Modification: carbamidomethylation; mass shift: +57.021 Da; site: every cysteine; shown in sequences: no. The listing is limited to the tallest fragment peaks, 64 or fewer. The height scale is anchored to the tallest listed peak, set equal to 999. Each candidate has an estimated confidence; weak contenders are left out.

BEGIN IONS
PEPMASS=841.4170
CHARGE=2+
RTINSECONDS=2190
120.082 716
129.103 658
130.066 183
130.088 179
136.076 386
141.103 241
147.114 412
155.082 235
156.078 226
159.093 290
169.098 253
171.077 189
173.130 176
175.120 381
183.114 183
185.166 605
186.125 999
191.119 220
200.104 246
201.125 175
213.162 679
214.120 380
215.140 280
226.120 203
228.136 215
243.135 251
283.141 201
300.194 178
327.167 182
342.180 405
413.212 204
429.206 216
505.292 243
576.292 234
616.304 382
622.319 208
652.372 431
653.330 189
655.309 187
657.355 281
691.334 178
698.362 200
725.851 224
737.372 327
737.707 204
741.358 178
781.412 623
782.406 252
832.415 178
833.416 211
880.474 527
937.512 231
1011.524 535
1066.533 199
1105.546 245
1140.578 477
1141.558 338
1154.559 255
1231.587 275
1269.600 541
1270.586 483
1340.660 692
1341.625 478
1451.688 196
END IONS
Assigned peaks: no assignments
Assignment: no confident match
Measured neutral mass: 1680.819 Da

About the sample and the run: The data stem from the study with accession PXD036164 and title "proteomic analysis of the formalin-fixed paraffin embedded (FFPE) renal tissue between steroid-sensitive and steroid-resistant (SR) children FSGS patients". Biological source: Homo sapiens. The protease used was trypsin. Tandem mass spectra were obtained on Q Exactive HF by means of HCD fragmentation.